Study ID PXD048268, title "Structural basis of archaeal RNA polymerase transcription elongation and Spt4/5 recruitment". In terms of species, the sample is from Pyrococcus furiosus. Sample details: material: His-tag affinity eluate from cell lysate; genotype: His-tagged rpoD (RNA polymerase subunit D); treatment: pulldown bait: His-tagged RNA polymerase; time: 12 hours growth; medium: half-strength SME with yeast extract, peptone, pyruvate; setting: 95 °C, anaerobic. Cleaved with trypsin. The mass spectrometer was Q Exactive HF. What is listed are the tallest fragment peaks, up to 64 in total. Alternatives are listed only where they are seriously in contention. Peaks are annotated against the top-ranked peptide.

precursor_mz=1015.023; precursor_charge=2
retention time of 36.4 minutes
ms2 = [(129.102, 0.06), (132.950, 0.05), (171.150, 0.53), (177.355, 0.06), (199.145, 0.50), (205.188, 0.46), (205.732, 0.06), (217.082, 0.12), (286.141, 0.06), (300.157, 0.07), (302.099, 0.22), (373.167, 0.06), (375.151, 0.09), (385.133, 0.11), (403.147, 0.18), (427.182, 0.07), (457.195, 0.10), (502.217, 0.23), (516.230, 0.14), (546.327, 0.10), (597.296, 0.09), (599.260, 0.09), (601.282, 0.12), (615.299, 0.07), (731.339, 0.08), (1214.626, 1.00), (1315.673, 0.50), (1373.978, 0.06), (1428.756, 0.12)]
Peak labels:
1214.626 → y11
171.150 → a2
1315.673 → y12
199.145 → b2
302.099 → int DGE
403.147 → int TDGE
217.082 → int TD
1428.756 → y13
601.282 → b6
457.195 → int TPEE
546.327 → y5
300.157 → int GEI
427.182 → int PEEA
129.102 → y1-H2O
What it could be:
* VVTDGEITPEEALEEAAKK	90%
Elemental formula: C87H145N21O34
Bond coverage: 5 of 18
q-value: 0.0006
Organism: Pyrococcus furiosus
Order not shown by the fragments: T3-E6, P9-E14, E15-K19